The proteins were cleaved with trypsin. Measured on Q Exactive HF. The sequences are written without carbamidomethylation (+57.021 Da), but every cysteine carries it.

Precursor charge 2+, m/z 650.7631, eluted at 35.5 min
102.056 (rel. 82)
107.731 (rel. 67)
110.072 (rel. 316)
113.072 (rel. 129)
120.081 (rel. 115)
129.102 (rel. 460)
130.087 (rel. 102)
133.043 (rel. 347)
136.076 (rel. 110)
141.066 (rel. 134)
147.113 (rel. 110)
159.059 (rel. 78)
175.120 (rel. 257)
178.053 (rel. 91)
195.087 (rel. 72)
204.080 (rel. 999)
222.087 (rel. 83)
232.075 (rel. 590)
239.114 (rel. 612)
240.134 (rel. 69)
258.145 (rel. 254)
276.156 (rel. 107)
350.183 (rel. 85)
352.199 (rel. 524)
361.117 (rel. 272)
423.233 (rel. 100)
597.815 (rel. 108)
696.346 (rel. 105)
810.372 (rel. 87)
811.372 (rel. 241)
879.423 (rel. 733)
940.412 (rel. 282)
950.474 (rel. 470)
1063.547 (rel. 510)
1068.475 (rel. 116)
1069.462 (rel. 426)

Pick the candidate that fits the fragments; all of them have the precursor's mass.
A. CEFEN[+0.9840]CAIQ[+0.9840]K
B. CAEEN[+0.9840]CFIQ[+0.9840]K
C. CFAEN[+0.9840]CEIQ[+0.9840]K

B - CAEEN[+0.9840]CFIQ[+0.9840]K. Totals of matched b and y ions: 2 for A, 8 for B and 2 for C.

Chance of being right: 98%
Interpreted peaks:
102.056,imm(E)
120.081,imm(F)
129.102,y1-H2O
130.087,y1-NH3
133.043,a1
147.113,y1
204.080,a2
232.075,b2
258.145,y2-H2O
276.156,y2
361.117,b3
696.346,y5
811.372,y6
940.412,y7
1069.462,y8